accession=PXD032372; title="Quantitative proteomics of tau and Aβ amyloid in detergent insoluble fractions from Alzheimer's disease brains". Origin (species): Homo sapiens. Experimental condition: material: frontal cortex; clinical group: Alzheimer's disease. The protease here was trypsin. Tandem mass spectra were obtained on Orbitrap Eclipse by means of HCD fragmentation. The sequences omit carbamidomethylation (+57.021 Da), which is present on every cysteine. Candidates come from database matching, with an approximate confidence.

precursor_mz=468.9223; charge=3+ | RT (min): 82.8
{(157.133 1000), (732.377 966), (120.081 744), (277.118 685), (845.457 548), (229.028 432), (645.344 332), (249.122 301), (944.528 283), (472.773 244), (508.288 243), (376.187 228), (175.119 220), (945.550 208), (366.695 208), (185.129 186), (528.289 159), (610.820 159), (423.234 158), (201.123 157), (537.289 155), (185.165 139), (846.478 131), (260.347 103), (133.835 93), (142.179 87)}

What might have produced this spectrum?
1. ALFEVISHSFVR 0.90

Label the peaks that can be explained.
y(1)+ +R (175.119) | y(4)+ +SFV (508.288) | y(5)+ +H (645.344) | y(6)+ +S (732.377) | y(6)++ (366.695) | y(7)+ +I (845.457) | y(7)++ (423.234) | y(8)+ +V (944.528) | y(8)++ (472.773) | y(9)++ +E (537.289) | y(10)++ +F (610.820) | b(2)+ +AL (185.129) | y(9)-H2O++ (528.289) | a(2)+ (157.133) | int. IS (201.123) | int. FE-CO (249.122) | int. FE (277.118) | int. FEV (376.187) | immonium F (120.081)

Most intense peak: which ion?
At m/z 157.133 the ion is a(2)+, which denotes the first 2 residues (AL), charge 1+, minus CO.